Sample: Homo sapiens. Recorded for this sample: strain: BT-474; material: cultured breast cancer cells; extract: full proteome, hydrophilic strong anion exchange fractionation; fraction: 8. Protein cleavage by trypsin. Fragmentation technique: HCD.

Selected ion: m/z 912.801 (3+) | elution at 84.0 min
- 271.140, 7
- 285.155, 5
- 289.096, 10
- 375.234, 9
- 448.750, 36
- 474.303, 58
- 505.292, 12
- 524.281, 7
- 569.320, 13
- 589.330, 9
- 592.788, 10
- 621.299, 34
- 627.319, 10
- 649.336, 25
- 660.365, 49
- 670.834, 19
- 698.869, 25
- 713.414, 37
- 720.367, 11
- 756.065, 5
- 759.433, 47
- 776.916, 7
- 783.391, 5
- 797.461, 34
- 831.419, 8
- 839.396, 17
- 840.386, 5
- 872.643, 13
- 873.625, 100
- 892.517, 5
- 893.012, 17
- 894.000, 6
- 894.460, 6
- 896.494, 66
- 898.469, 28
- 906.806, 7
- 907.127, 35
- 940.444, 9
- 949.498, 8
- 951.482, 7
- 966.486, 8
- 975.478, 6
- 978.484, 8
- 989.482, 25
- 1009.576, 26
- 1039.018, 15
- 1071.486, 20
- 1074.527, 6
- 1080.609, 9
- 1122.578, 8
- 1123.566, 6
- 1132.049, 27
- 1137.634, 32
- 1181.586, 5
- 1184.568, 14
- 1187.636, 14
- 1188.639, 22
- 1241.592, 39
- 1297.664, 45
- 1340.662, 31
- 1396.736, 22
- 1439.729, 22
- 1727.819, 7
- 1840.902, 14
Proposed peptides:
* [+43.0058]-VQAERPDTMLGVVC[+57.0215]GALHVADVSLR, 0.99
Modifications: carbamylation on the N-terminus and carbamidomethylation on C14
Molecular formula: C115H194N36O37S2
Protein match: Acetyl-CoA carboxylase 1 (ACACA, Q13085)
Species: Homo sapiens
Neutral mass: 2735.381 Da
Stretches of unproven order: V1-Q2, A3-R5, P6-D7, S23-R25
Labelled peaks:
375.234 y_3
474.303 y_4
589.330 y_5
660.365 y_6
759.433 y_7
896.494 y_8
448.750 y_8^2
1009.576 y_9
505.292 y_9^2
1080.609 y_10
1137.634 y_11
569.320 y_11^2
1297.664 y_12
649.336 y_12^2
1396.736 y_13
698.869 y_13^2
776.916 y_15^2
949.498 y_18^2
271.140 b_2
627.319 b_5
839.396 b_7
940.444 b_8
1071.486 b_9
1184.568 b_10
592.788 b_10^2
1241.592 b_11
621.299 b_11^2
1340.662 b_12
670.834 b_12^2
1439.729 b_13
720.367 b_13^2
1727.819 b_16
1840.902 b_17
989.482 b_18^2
1039.018 b_19^2
1074.527 b_20^2
1132.049 b_21^2
1181.586 b_22^2
907.127 p-NH3^3
289.096 int(C[+57.0215]GA)